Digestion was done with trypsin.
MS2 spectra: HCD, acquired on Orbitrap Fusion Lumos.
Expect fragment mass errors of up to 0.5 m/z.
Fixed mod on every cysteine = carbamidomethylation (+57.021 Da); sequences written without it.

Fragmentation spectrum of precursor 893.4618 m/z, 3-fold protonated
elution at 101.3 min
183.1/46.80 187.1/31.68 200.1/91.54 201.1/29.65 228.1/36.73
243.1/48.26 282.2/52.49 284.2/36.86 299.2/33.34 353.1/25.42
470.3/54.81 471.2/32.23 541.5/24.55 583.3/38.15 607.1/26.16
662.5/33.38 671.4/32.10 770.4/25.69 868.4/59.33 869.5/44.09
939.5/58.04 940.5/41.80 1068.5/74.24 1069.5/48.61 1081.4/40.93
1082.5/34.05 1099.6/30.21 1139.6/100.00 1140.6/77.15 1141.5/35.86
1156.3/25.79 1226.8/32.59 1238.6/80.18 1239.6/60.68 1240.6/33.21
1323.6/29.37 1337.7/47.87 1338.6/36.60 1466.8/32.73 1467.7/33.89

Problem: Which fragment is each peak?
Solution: a(2) 200.1; b(2) 228.1; b(3)-NH3 282.2; y(2) 284.2; b(3) 299.2; b(4)-NH3 353.1; y(3) 470.3; b(11)-H2O^2 541.5; y(4) 583.3; b(12)^2 607.1; b(13)-H2O^2 662.5; b(13)^2 671.4; b(8) or b(15)^2 770.4; y(7) 868.4; y(8) 939.5; y(8) 13C 940.5; y(9) 1068.5; y(9) 13C 1069.5; b(11) 1099.6; y(10) 1139.6; y(10) 13C 1140.6; y(11) 1238.6; y(11) 13C 1239.6; b(13)-H2O 1323.6; y(12) 1337.7; y(12) 13C 1338.6; y(13) 1466.8; y(13) 13C 1467.7

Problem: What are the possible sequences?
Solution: QVAAGEDVSLELEVVAEAGEVIWHK
Match confidence: 0.99